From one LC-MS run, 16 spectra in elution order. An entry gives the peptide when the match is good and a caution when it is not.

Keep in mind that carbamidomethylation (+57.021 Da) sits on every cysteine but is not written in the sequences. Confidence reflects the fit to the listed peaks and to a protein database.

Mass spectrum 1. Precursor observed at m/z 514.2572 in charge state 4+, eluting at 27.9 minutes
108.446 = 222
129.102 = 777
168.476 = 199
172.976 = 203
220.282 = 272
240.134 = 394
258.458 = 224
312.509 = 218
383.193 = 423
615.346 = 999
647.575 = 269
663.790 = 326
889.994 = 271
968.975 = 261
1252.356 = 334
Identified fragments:
y5	615.346
b11(2+)	663.790
y1-H2O	129.102
b2-H2O	240.134
ID: KEPKPEPM(ox)EEDLPENKK [about even, 60%]

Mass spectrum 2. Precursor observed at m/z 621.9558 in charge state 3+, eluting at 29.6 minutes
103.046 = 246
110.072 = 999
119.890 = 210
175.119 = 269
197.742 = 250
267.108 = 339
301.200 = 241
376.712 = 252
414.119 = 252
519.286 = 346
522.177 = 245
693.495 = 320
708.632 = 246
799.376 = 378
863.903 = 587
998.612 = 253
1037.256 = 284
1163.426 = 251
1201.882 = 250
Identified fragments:
y1	175.119
y5	519.286
y14(2+)	799.376
y15(2+)	863.903
b2	267.108
imm. H	110.072
ID: HEEEHRPSDLDSGSIR [highly likely, 90%]
Mods: none
Mass error: -2.8 ppm
Share of listed intensity explained: 47%
Residues whose order the peaks leave open: E3-D11, S12-I15

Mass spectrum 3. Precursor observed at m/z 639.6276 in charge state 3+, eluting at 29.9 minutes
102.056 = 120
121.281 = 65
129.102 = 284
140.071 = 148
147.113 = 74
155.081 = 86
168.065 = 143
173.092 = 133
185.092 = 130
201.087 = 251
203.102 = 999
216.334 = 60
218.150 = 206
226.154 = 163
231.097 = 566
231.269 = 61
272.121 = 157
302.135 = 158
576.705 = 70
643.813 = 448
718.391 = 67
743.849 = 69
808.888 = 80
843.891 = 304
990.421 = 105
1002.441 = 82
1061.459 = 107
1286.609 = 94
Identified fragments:
y1	147.113
y2	218.150
y9	990.421
y10	1061.459
y12	1286.609
y12(2+)	643.813
y14(2+)	743.849
y16(2+)	843.891
b2	231.097
b3	302.135
y1-H2O	129.102
a2	203.102
EA-CO internal	173.092
EA internal	201.087
PK internal	226.154
AEA internal	272.121
imm. E	102.056
ID: TEAEAEPKAEAENEAEAK [highly likely, 90%]
Mods: none
Mass error: -1.9 ppm
Share of listed intensity explained: 81%
Residues whose order the peaks leave open: T1-E2, A5-E6, P7-K8, E10-E16

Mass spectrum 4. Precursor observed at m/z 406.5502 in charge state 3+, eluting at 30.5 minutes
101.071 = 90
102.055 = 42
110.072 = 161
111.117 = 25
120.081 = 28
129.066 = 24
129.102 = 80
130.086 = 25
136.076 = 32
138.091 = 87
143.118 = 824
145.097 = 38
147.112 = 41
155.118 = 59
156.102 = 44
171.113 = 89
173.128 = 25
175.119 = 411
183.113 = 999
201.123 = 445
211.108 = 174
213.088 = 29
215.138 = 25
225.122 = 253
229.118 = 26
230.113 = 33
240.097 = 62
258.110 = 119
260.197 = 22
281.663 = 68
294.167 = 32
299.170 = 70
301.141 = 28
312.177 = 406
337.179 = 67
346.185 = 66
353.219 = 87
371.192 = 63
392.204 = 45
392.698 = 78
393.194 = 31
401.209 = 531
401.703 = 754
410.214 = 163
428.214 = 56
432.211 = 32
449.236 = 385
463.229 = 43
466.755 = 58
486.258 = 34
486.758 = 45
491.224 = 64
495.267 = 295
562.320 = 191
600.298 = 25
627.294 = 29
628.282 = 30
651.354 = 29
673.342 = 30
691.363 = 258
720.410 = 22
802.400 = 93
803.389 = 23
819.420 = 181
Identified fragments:
y1	175.119
y2	312.177
y3	449.236
y3(2+)	225.122
y4	562.320
y4(2+)	281.663
y5	691.363
y5(2+)	346.185
y6	819.420
y6(2+)	410.214
y7(2+)	466.755
y8(2+)	495.267
b2	229.118
y2-H2O	294.167
y3-NH3	432.211
y5-H2O(2+)	337.179
y6-NH3	802.400
y6-H2O(2+)	401.209
y6-NH3(2+)	401.703
y8-H2O(2+)	486.258
y8-NH3(2+)	486.758
b2-H2O	211.108
a1	102.055
a2	201.123
GI-CO internal	143.118
GI internal	171.113
QE-CO internal	230.113
QE-H2O internal	240.097
QE internal	258.110
GIQ internal	299.170
IQE internal	371.192
GIQE internal	428.214
imm. Q	101.071
imm. H	110.072
ID: EVGIQEIHHR [almost certain, 99%]
Mods: none
Mass error: -2.0 ppm
Share of listed intensity explained: 75%
Residues whose order the peaks leave open: E1-V2

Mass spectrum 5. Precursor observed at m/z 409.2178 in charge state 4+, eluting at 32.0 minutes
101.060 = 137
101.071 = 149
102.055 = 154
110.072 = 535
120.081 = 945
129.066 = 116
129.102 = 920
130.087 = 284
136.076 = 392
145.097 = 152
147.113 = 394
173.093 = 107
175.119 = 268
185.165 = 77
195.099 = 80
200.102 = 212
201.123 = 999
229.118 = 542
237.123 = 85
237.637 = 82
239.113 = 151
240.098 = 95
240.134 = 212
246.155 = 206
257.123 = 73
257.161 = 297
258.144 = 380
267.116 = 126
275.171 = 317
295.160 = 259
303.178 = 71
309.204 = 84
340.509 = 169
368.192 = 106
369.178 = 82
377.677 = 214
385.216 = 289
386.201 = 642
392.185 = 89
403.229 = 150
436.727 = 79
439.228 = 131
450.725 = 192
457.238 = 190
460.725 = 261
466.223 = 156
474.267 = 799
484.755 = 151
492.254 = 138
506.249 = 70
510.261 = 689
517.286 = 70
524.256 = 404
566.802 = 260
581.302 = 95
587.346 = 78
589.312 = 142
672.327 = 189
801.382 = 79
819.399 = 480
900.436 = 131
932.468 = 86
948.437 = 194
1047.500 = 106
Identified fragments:
y1	147.113
y2	275.171
y3	403.229
y4	474.267
y4(2+)	237.637
y5	587.346
b2	229.118
b6(2+)	386.201
b7	900.436
b7(2+)	450.725
b8	1047.500
b8(2+)	524.256
y1-H2O	129.102
y1-NH3	130.087
y2-H2O	257.161
y2-NH3	258.144
y3-H2O	385.216
y4-NH3	457.238
a2	201.123
AQ internal	200.102
QQ internal	257.123
imm. Q	101.071
imm. E	102.055
imm. F	120.081
ID: VEKEREEFLAQQK [almost certain, 99%]
Mods: none
Mass error: -3.1 ppm
Share of listed intensity explained: 55%
Residues whose order the peaks leave open: V1-E2, K3-E6

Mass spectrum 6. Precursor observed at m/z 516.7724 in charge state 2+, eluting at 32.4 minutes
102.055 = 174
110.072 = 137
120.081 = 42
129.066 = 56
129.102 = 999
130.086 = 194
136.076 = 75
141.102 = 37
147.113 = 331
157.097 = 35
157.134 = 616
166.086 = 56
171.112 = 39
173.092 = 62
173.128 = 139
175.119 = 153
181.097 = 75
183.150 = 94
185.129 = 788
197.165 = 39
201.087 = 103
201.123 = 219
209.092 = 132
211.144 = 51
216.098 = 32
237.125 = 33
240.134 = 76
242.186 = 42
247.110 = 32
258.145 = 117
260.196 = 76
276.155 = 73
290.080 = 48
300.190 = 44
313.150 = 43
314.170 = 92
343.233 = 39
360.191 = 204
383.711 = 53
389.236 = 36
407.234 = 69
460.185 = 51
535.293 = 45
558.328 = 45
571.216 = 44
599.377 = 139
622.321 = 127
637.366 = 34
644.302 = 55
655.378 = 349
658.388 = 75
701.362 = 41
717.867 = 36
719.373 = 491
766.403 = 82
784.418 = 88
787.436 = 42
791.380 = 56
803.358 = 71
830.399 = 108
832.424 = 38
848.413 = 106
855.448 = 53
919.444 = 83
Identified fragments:
y1	147.113
y2	260.196
y3	407.234
y4	535.293
y5	622.321
y6	719.373
y6(2+)	360.191
y7	848.413
y8	919.444
b2	185.129
b3	314.170
y1-H2O	129.102
y1-NH3	130.086
y2-H2O	242.186
y3-CH4SO	343.233
y6-CH4SO	655.378
y6-H2O	701.362
y7-CH4SO	784.418
y7-H2O	830.399
y8-CH4SO	855.448
a2	157.134
AE-CO internal	173.092
AE internal	201.087
SQ internal	216.098
PSQ internal	313.150
PSQM(ox) internal	460.185
imm. E	102.055
ID: LAEPSQM(ox)LK [almost certain, 99%]
Mods: oxidation on M7
Mass error: -1.8 ppm
Share of listed intensity explained: 67%
Residues whose order the peaks leave open: none

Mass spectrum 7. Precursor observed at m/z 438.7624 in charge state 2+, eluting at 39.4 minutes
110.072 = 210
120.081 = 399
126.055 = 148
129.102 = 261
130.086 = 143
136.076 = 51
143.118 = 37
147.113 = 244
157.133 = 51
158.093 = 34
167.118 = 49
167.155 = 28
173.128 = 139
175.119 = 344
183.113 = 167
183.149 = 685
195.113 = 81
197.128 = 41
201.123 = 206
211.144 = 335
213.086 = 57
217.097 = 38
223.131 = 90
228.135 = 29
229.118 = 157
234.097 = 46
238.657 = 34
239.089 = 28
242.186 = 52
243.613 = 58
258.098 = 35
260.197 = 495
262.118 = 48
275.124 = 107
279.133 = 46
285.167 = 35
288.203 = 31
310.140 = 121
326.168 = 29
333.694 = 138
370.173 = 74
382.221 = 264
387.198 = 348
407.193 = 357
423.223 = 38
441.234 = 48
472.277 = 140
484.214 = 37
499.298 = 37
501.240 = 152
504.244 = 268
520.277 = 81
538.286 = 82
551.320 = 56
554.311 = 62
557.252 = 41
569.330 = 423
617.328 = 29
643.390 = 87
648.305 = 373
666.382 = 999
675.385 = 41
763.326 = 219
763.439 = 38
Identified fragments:
y1	147.113
y2	260.197
y4	472.277
y5	569.330
y5(2+)	285.167
y6	666.382
y6(2+)	333.694
y7	763.439
y7(2+)	382.221
b2	211.144
b6	617.328
y1-H2O	129.102
y1-NH3	130.086
y2-H2O	242.186
y5-H2O	551.320
a2	183.149
PP-CO internal	167.118
PP internal	195.113
DI-CO internal	201.123
PD internal	213.086
DI internal	229.118
PPD internal	310.140
PDI internal	326.168
PPPD internal	407.193
PPDI internal	423.223
PPPPD internal	504.244
PPPDI internal	520.277
ID: LPPPPDIK [almost certain, 99%]
Mods: none
Mass error: -1.6 ppm
Share of listed intensity explained: 60%
Residues whose order the peaks leave open: P5-D6

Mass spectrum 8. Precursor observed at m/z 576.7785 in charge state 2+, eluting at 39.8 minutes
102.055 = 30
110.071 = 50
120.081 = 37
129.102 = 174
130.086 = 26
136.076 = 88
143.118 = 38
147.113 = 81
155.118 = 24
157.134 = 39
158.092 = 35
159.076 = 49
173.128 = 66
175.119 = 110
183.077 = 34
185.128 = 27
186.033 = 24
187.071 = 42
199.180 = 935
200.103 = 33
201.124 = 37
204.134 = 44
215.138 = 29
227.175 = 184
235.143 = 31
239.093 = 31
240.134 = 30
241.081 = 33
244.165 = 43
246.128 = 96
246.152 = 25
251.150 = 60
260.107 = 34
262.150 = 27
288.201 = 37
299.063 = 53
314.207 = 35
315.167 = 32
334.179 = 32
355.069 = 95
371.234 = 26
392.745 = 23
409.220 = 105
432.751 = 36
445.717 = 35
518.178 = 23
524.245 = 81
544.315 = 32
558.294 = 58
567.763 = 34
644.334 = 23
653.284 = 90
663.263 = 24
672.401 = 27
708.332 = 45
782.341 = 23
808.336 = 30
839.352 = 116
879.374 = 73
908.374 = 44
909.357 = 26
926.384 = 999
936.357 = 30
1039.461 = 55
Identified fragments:
y1	175.119
y2	262.150
y3	409.220
y4	524.245
y5	653.284
y6	782.341
y7	839.352
y8	926.384
y9	1039.461
b2	227.175
b3	314.207
b4	371.234
y1-NH3	158.092
y8-H2O	908.374
y8-NH3	909.357
a2	199.180
GE-CO internal	159.076
IS-CO internal	173.128
GE internal	187.071
IS internal	201.124
imm. E	102.055
imm. F	120.081
ID: LISGEEDFSR [almost certain, 99%]
Mods: none
Mass error: -3.0 ppm
Share of listed intensity explained: 63%
Residues whose order the peaks leave open: none

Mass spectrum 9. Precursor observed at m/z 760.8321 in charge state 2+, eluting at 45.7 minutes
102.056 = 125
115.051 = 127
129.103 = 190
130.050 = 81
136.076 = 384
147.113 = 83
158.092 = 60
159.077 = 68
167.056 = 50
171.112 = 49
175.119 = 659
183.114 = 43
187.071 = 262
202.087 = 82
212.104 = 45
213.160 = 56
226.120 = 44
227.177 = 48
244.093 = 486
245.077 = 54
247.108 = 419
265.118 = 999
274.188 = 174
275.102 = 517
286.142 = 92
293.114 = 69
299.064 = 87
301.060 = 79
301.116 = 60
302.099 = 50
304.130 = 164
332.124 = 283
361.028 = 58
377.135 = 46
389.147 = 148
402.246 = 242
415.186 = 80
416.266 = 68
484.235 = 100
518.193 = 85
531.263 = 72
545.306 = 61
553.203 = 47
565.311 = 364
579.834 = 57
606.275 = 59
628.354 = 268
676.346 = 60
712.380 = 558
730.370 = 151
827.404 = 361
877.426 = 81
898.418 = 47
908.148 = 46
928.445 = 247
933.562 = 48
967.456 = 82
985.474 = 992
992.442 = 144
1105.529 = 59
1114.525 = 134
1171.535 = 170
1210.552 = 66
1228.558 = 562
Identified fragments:
y1	175.119
y2	274.188
y3	402.246
y4	565.311
y5	712.380
y6	827.404
y7	928.445
y8	985.474
y9	1114.525
y10	1171.535
y11	1228.558
b2	293.114
y1-NH3	158.092
y8-H2O	967.456
y8-H2O(2+)	484.235
y11-H2O	1210.552
y11-NH3(2+)	606.275
b2-H2O	275.102
b3-H2O	332.124
b4-H2O	389.147
b5-H2O	518.193
a1	102.056
a2	265.118
GG internal	115.051
GT internal	159.077
GE internal	187.071
GGE internal	244.093
GGEG internal	301.116
imm. Y	136.076
ID: EYGGEGTDFYQVR [highly likely, 90%]
Mods: none
Mass error: -5.4 ppm
Share of listed intensity explained: 73%
Residues whose order the peaks leave open: E1-Y2
Apparently also in the isolation window: IGDELDSNMELQR, charge 2, m/z 760.36; its peaks: b2 171.112, b3 286.142, y4 545.306, y5 676.346, y7 877.426, y8 992.442, y9 1105.529

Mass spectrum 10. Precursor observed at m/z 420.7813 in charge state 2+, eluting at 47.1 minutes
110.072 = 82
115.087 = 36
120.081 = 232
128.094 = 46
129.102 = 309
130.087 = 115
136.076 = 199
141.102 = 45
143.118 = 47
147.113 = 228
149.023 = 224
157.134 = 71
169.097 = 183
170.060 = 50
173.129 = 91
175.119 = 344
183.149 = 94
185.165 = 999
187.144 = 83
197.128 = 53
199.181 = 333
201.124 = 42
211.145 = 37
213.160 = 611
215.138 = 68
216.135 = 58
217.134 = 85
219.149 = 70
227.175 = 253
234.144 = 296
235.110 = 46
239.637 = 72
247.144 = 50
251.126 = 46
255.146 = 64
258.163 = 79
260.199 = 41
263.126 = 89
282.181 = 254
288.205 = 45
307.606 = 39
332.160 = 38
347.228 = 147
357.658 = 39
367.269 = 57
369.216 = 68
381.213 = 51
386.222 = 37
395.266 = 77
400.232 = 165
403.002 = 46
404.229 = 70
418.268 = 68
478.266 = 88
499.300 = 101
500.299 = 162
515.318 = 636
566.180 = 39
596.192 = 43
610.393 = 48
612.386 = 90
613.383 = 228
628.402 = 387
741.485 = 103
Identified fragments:
y1	147.113
y2	234.144
y3	347.228
y4	418.268
y5	515.318
y5(2+)	258.163
y6	628.402
y7	741.485
b2	213.160
y1-H2O	129.102
y1-NH3	130.087
y2-H2O	216.135
y4-NH3(2+)	201.124
y6-H2O	610.393
a2	185.165
PA-CO internal	141.102
PA internal	169.097
LP-CO internal	183.149
LL-CO internal	199.181
LP internal	211.145
LL internal	227.175
LPA internal	282.181
PAIS internal	369.216
LLPA internal	395.266
ID: VLLPAISK [almost certain, 99%]
Mods: none
Mass error: +0.0 ppm
Share of listed intensity explained: 61%
Residues whose order the peaks leave open: none

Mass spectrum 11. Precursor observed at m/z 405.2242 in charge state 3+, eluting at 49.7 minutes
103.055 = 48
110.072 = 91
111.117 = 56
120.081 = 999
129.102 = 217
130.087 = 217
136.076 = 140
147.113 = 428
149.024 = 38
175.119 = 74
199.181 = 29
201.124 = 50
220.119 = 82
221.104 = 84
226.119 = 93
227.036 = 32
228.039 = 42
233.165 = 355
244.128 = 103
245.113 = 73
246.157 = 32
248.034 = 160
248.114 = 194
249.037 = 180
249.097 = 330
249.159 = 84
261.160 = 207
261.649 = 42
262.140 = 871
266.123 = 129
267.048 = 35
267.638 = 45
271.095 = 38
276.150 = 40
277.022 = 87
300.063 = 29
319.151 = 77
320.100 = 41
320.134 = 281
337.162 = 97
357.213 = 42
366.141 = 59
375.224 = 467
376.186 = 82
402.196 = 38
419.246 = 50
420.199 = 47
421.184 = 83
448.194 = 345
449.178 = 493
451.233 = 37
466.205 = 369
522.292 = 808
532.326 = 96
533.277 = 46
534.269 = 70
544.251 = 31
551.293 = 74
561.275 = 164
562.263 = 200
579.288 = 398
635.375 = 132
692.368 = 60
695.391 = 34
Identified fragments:
y1	147.113
y2	262.140
y3	375.224
y4	522.292
y4(2+)	261.649
y5	635.375
b2	266.123
b3	337.162
b4	466.205
b5	579.288
b6	692.368
y1-H2O	129.102
y1-NH3	130.087
y2-H2O	244.128
y2-NH3	245.113
y3-H2O	357.213
b2-H2O	248.114
b2-NH3	249.097
b3-H2O	319.151
b3-NH3	320.134
b4-H2O	448.194
b4-NH3	449.178
b5-H2O	561.275
b5-NH3	562.263
a5	551.293
LF-CO internal	233.165
LF internal	261.160
FLD internal	376.186
HAEI internal	451.233
imm. H	110.072
imm. F	120.081
ID: QHAEILFLDK [almost certain, 99%]
Mods: none
Mass error: +0.4 ppm
Share of listed intensity explained: 80%
Residues whose order the peaks leave open: Q1-H2

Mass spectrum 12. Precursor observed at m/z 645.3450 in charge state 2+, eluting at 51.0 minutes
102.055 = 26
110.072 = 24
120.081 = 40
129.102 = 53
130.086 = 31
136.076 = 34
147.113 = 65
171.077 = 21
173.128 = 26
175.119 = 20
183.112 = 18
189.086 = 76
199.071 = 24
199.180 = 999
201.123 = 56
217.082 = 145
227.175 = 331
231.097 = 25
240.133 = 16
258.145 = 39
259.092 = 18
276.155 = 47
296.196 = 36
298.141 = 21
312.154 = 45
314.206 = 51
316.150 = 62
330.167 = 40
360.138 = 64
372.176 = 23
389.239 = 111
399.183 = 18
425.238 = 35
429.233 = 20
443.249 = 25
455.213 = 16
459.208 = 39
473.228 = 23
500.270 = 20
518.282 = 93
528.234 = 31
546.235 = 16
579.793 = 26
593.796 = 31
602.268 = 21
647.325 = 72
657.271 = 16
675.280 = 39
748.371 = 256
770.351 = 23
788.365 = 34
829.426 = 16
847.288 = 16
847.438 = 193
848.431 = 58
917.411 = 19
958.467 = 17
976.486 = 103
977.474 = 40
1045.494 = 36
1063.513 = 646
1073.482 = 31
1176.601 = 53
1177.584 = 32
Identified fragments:
y1	147.113
y2	276.155
y3	389.239
y4	518.282
y5	647.325
y6	748.371
y7	847.438
y8	976.486
y9	1063.513
y10	1176.601
b2	227.175
b3	314.206
b4	443.249
y1-H2O	129.102
y1-NH3	130.086
y2-H2O	258.145
y4-H2O	500.270
y7-H2O	829.426
y8-H2O	958.467
y9-H2O	1045.494
y10-H2O(2+)	579.793
b3-H2O	296.196
b4-H2O	425.238
a2	199.180
LS-CO internal	173.128
LS-H2O internal	183.112
SE-CO internal	189.086
SE-H2O internal	199.071
LS internal	201.123
SE internal	217.082
TE internal	231.097
EE internal	259.092
SEV-H2O internal	298.141
LSE-H2O internal	312.154
SEV internal	316.150
LSE internal	330.167
TEE internal	360.138
EEL internal	372.176
LSEV internal	429.233
EVTE internal	459.208
imm. E	102.055
ID: LLSEVTEELEK [almost certain, 99%]
Mods: none
Mass error: -0.6 ppm
Share of listed intensity explained: 87%
Residues whose order the peaks leave open: none

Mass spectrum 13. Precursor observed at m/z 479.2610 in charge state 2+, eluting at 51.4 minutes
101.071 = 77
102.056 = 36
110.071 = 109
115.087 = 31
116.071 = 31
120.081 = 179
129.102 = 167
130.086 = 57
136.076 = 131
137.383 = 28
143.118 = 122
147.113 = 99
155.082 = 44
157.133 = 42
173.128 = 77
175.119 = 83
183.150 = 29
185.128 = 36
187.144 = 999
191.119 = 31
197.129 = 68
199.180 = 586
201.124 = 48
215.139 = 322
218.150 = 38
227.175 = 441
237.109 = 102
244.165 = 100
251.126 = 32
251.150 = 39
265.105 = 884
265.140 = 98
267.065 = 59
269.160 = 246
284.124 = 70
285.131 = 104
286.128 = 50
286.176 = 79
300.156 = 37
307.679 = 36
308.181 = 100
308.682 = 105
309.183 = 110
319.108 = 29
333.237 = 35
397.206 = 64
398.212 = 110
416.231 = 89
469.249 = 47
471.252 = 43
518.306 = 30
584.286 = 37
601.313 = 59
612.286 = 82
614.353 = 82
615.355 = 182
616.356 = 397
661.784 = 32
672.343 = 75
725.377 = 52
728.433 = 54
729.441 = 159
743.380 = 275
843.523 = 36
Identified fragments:
y2	269.160
y3	416.231
y5	601.313
y6	672.343
y7	743.380
b2	215.139
b3	286.176
y2-H2O	251.150
y5-NH3	584.286
b2-H2O	197.129
a2	187.144
imm. Q	101.071
imm. H	110.071
imm. F	120.081
ID: TLAAGQFHI [almost certain, 99%]
Mods: none
Mass error: -0.5 ppm
Share of listed intensity explained: 33%
Residues whose order the peaks leave open: T1-L2, G5-Q6, H8-I9

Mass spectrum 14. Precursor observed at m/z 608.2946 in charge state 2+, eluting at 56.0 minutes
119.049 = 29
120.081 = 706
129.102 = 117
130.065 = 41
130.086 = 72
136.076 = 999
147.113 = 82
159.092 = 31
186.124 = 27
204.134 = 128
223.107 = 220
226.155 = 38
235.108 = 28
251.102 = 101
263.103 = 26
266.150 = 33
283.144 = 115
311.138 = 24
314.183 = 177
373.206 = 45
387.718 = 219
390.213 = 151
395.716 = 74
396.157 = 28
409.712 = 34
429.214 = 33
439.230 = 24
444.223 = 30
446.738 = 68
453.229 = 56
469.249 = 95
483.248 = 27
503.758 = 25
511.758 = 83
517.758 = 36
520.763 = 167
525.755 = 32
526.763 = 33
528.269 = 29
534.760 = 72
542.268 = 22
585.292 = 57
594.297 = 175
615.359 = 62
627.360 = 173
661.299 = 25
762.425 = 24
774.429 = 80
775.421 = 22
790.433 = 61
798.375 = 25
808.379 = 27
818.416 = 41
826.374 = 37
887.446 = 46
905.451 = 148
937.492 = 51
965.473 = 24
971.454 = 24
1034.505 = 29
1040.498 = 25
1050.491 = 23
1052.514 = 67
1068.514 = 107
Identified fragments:
y1	147.113
y7	808.379
y8	971.454
y9	1068.514
y9(2+)	534.760
b7	826.374
y1-H2O	129.102
y1-NH3	130.086
y4-H2O	469.249
y9-H2O	1050.491
y9-H2O(2+)	525.755
imm. F	120.081
imm. Y	136.076
ID: FPYPSHPQDK [highly likely, 95%]
Mods: none
Mass error: +2.2 ppm
Share of listed intensity explained: 42%
Residues whose order the peaks leave open: P4-P7, Q8-D9

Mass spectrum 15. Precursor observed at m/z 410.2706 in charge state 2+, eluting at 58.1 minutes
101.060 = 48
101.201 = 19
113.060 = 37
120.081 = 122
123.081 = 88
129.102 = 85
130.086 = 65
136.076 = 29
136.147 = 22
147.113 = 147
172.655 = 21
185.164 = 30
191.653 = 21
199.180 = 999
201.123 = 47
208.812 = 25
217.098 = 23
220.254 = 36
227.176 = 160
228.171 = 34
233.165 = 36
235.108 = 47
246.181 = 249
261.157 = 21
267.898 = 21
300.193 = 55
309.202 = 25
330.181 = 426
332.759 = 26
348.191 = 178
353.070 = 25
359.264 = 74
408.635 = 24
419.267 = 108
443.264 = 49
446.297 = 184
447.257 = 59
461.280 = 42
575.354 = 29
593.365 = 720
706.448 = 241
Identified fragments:
y1	147.113
y2	246.181
y3	359.264
y4	446.297
y5	593.365
y6	706.448
b2	227.176
b4	461.280
y1-H2O	129.102
y1-NH3	130.086
y2-H2O	228.171
y5-H2O	575.354
b4-H2O	443.264
a2	199.180
SL internal	201.123
FS-H2O internal	217.098
LF-CO internal	233.165
FS internal	235.108
LF internal	261.157
SLV internal	300.193
LFS-H2O internal	330.181
LFS internal	348.191
FSLV internal	447.257
imm. F	120.081
ID: LLFSLVK [almost certain, 99%]
Mods: none
Mass error: +0.1 ppm
Share of listed intensity explained: 87%
Residues whose order the peaks leave open: none

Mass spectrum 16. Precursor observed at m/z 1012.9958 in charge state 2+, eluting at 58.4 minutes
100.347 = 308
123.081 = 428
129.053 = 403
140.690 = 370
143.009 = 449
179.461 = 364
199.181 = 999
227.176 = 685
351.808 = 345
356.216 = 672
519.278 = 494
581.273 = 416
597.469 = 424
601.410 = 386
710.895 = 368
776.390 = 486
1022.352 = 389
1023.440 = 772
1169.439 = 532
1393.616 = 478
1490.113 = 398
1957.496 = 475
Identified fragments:
y7	776.390
y9	1023.440
y12	1393.616
b2	227.176
b3	356.216
b4	519.278
a2	199.181
ID: LLEYIQEISCASDQVEK [highly likely, 90%]
Mods: only the fixed ones
Mass error: -0.1 ppm
Share of listed intensity explained: 43%
Residues whose order the peaks leave open: Q6-I8, S9-C10, A11-K17

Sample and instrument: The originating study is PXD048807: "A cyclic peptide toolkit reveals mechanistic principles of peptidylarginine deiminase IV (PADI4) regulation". Sample: Mus musculus. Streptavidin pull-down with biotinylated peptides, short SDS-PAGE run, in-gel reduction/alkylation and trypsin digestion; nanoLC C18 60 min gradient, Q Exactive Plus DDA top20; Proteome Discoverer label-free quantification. Recorded for this sample: strain: E14 mouse embryonic stem cells; material: cell lysate; genotype: stable expression of human PADI4; extract: cyclic peptide pull-down. Proteolysis was carried out with trypsin. Fragmented using HCD.